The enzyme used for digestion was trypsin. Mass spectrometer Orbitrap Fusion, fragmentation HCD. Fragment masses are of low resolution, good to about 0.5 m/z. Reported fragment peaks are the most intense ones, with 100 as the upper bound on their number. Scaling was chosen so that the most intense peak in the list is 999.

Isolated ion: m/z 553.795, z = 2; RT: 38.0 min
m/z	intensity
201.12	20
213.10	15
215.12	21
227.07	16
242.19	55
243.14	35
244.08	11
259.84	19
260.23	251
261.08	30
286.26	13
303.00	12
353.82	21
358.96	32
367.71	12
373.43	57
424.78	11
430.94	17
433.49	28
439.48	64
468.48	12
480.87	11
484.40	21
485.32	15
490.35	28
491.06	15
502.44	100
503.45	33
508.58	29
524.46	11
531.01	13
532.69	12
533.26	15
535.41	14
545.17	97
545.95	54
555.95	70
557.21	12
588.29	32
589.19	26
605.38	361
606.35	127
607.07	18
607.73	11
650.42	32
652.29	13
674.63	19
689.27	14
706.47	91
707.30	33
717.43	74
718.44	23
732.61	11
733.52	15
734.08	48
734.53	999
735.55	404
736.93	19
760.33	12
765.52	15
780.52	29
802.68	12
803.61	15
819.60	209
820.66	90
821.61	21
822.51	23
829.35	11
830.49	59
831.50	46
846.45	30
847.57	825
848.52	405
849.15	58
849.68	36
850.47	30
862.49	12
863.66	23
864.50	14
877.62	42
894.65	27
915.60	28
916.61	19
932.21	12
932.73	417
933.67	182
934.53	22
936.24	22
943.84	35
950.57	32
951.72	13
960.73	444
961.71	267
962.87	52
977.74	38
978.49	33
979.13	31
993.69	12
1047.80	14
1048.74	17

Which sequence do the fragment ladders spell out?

In neutral form, the 2+ precursor at m/z 553.795 has a mass of 1105.575 Da.

y ions in order from the C-terminus, measured from water plus a proton (19.018):
y2 260.23: +241.21 = a mass that would fit K/Q + L/I
y3 373.43: +113.20 = L/I
y4 502.44: +129.01 = E
y? 950.57: +448.13 = an unresolved gap
Spacing between the final y ion and MH+: 156.01 = R

Beginning at a proton (1.007), read the b ions from the N-terminus:
b? 433.49: +432.48 = an unresolved gap
b? 490.35: +56.86 = G
b? 605.38: +115.03 = D
b? 734.53: +129.15 = E
b? 847.57: +113.04 = L/I
b? 960.73: +113.16 = L/I
Remaining mass between the last b ion and MH+ - H2O: 127.84 = K/Q

b 433.49 plus y 950.57 differs from the neutral mass plus two protons by 276.47 = a mass that would fit E + F, or E + M(+15.99), or L/I + Y

From these steps alone: R<gap 276.47>GDELL(K/Q). Read L as L or I.

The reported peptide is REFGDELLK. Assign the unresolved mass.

EF weighs 276.111, for the gap of 276.47.
Peptide mass: 1105.577 Da (calculated).

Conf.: firm
Peak annotations: 260.23 (y2 +LK) | 373.43 (y3 +L) | 502.44 (y4 +E) | 950.57 (y8) | 433.49 (b3 +REF) | 490.35 (b4 +G) | 605.38 (b5 +D) | 734.53 (b6 +E) | 847.57 (b7 +L) | 960.73 (b8 +L) | 484.40 (y4-H2O) | 588.29 (b5-NH3) | 717.43 (b6-NH3) | 830.49 (b7-NH3) | 706.47 (a6) | 819.60 (a7) | 545.17 (precursor-H2O++) | 503.45 (y4 13C) | 606.35 (b5 13C) | 718.44 (b6-NH3 13C) | 735.55 (b6 13C) | 848.52 (b7 13C) | 951.72 (y8 13C) | 961.71 (b8 13C)